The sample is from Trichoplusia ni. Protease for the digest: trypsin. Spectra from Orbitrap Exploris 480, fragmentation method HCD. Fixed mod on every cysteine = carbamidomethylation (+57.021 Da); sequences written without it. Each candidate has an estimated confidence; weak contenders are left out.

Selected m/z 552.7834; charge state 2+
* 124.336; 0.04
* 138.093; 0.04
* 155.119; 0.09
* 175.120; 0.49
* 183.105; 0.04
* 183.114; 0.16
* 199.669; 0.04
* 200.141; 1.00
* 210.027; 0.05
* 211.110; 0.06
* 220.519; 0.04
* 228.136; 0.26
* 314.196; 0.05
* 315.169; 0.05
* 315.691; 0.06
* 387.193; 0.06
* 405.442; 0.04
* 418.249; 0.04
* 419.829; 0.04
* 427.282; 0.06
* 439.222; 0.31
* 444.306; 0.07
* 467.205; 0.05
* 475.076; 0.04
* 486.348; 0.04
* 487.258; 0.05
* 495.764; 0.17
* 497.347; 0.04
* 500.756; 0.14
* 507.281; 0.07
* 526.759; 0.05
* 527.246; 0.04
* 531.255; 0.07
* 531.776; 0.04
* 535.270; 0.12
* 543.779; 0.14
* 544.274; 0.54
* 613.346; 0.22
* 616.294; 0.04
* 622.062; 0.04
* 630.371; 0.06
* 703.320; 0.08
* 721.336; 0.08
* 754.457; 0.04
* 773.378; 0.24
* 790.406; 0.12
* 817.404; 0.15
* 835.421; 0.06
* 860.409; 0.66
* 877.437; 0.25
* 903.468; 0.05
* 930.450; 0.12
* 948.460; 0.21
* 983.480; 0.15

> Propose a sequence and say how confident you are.
NLSCGELRR (prob. 0.99)

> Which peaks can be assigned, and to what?
175.120 (y1), 200.141 (a2), 211.110 (b2-NH3), 228.136 (b2), 314.196 (y2-NH3), 315.169 (b3), 315.691 (y5 2+), 387.193 (y6-NH3 2+), 427.282 (y3-NH3), 439.222 (y7 2+), 444.306 (y3), 495.764 (y8 2+), 543.779 (precursor-H2O 2+), 544.274 (precursor-NH3 2+), 613.346 (y5-NH3), 630.371 (y5), 773.378 (y6-NH3), 790.406 (y6), 860.409 (y7-NH3), 877.437 (y7), 930.450 (b8)

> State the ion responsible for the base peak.
That's a2 at m/z 200.141, in other words the first 2 residues (NL), charge 1+, minus CO.

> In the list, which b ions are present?
b2, b3 and b8.

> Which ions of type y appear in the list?
y1, y3, y5, y6, y7 and y8.